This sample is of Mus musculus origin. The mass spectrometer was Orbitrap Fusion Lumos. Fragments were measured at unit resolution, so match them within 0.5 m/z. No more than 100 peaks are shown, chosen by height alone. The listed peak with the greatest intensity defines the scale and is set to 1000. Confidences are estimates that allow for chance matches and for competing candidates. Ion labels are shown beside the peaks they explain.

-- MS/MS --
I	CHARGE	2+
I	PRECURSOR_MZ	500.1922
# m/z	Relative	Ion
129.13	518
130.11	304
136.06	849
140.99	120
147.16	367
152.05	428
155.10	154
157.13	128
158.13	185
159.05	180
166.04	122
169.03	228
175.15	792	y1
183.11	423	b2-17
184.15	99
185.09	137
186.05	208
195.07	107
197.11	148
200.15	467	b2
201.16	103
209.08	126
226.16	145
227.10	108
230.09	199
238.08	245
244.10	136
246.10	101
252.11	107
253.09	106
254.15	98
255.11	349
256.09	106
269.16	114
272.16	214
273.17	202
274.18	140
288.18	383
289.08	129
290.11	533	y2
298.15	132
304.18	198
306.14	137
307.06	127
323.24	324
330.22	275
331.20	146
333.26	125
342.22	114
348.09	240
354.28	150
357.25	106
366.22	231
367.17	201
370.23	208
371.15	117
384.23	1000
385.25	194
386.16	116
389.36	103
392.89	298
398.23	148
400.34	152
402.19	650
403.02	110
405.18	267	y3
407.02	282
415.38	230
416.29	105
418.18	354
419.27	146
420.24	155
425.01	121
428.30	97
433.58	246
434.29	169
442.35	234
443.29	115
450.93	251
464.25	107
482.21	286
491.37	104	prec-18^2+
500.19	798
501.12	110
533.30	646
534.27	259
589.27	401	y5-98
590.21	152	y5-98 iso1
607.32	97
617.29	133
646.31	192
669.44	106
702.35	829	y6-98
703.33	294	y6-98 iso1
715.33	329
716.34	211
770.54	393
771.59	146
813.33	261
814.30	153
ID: AQIS[+79.9663]DDDR, 99%
Modified residues: phosphorylation on S4 | Backbone bonds with an ion: 4 of 7 | Protein match: RNA polymerase-associated protein LEO1 (Leo1, Q5XJE5) | Organism: Mus musculus | Measured neutral mass: 998.370 Da | Order taken from the database: A1-Q2, I3-D5